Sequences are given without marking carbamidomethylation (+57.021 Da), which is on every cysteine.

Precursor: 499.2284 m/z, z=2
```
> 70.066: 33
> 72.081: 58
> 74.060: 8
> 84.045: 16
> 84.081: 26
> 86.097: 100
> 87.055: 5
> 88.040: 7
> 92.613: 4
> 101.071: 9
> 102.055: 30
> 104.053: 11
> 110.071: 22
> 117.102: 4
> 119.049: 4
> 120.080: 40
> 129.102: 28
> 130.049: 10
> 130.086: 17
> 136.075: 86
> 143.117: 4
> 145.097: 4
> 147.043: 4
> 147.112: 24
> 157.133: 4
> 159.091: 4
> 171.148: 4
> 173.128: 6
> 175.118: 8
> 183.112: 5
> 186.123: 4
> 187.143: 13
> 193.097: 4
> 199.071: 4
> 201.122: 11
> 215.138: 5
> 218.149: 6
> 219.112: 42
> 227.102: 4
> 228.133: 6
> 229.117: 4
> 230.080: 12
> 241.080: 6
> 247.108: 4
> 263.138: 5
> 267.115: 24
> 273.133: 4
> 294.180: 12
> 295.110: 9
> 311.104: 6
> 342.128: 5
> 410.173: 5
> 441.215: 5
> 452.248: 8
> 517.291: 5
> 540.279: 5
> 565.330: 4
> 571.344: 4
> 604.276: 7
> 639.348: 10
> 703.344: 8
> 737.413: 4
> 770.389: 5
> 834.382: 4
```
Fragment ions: 147.112 [y1], 294.180 [y2], 441.215 [y3], 604.276 [y4], 703.344 [y5], 834.382 [y6], 295.110 [b2], 129.102 [y1-H2O], 130.086 [y1-NH3], 540.279 [y4-CH4SO], 639.348 [y5-CH4SO], 770.389 [y6-CH4SO], 267.115 [a2], 410.173 [int VYM(ox)], 72.081 [Imm-V], 84.081 [Imm-K-NH3], 104.053 [Imm-M], 120.080 [Imm-F], 136.075 [Imm-Y]
Sequence: YMVYM(ox)FK - 99%
Modified residues: oxidation on M5
Cleavages seen: 6 of 6
Stretches of unproven order: none

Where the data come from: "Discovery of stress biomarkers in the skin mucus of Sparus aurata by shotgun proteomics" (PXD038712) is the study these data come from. Sample source (organism): Sparus aurata. Cleavage enzyme: trypsin. Spectrometer: Q Exactive.